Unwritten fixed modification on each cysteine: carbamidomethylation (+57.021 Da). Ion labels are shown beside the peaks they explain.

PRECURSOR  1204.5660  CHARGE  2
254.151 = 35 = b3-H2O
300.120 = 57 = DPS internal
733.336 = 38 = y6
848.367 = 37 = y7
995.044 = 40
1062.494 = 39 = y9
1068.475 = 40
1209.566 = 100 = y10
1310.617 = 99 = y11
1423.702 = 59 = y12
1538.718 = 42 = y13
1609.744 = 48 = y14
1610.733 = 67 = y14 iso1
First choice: GTIDPSDIADLTFTLDEEEQAK
Est. probability: 0.90
Other contenders: none in contention
Error: -4.3 ppm | Intensity explained: 89% | Backbone bonds with an ion: 8 of 21 | Source protein: Ferredoxin (FDX3, Q2HZ24) | Residues: 111-132 | Taxon: Chlamydomonas reinhardtii | Precursor neutral mass: 2407.117 Da | Residues the ladder does not order: G1-I8, T14-L15, E17-K22

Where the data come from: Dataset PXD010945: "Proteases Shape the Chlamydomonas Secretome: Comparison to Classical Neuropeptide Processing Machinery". Derived from Chlamydomonas reinhardtii. Sample conditions: material: soluble secretome of mating gametes; extract: SDS-PAGE gel slice, tryptic digest. Protein cleavage by trypsin. Spectra from Orbitrap Fusion.